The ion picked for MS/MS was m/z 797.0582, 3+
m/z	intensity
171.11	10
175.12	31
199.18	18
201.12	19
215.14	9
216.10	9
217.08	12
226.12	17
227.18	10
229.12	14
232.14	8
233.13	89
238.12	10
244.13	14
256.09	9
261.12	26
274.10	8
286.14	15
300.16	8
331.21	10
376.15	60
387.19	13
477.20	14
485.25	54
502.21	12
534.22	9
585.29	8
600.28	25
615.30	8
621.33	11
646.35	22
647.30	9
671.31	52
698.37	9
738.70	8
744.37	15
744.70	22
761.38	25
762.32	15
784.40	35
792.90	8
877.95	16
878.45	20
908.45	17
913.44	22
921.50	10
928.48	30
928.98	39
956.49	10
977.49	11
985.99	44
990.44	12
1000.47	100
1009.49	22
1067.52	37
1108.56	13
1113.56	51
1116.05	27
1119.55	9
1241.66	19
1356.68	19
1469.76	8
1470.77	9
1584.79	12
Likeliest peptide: GTPYDTGLDLDKLSEIADYFR (secure)
Molecular formula: C107H161N25O37
Calculated monoisotopic mass: 2388.1485 Da
Precursor error: +1.8 ppm
Matched intensity: 78%
Cleavages seen: 17 of 20
Observed mass: 2388.153 Da
Order not fixed by the main ion series: G1-T2, G7-L8, Y19-F20
Fragment annotation:
171.11	10	internal-GL
175.12	31	y1
199.18	18	unknown
201.12	19	internal-LS
215.14	9	unknown
216.10	9	unknown
217.08	12	internal-DT
226.12	17	unknown
227.18	10	unknown
229.12	14	internal-LD
232.14	8	unknown
233.13	89	internal-PY-28
238.12	10	b3-18
244.13	14	internal-DK
256.09	9	internal-DTG-18
261.12	26	internal-PY
274.10	8	internal-DTG
286.14	15	internal-GLD
300.16	8	internal-IAD
331.21	10	unknown
376.15	60	internal-PYD
387.19	13	internal-DTGL
477.20	14	internal-TPYD
485.25	54	y3
502.21	12	unknown
534.22	9	b5
585.29	8	unknown
600.28	25	y4
615.30	8	unknown
621.33	11	y10^2+
646.35	22	unknown
647.30	9	internal-PYDTGL
671.31	52	y5
698.37	9	unknown
738.70	8	unknown
744.37	15	y19^3+
744.70	22	y19^3+ isotope
761.38	25	unknown
762.32	15	unknown
784.40	35	y6
792.90	8	y13^2+
877.95	16	y15^2+
878.45	20	y15^2+ isotope
908.45	17	unknown
913.44	22	y7
921.50	10	unknown
928.48	30	y16^2+
928.98	39	y16^2+ isotope
956.49	10	unknown
977.49	11	unknown
985.99	44	y17^2+
990.44	12	unknown
1000.47	100	y8
1009.49	22	unknown
1067.52	37	y18^2+
1108.56	13	unknown
1113.56	51	y9
1116.05	27	y19^2+
1119.55	9	unknown
1241.66	19	y10
1356.68	19	y11
1469.76	8	y12
1470.77	9	y12 isotope
1584.79	12	y13

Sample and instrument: The sample: organism: SEM1b microbial consortium (Ruminiclostridium thermocellum, Coprothermobacter proteolyticus, Methanothermobacter thermautotrophicus and others); material: cells from culture; medium: spruce cellulose medium; time: 13 h. Enzyme: trypsin. The spectra come from Q Exactive, and fragmentation was by HCD.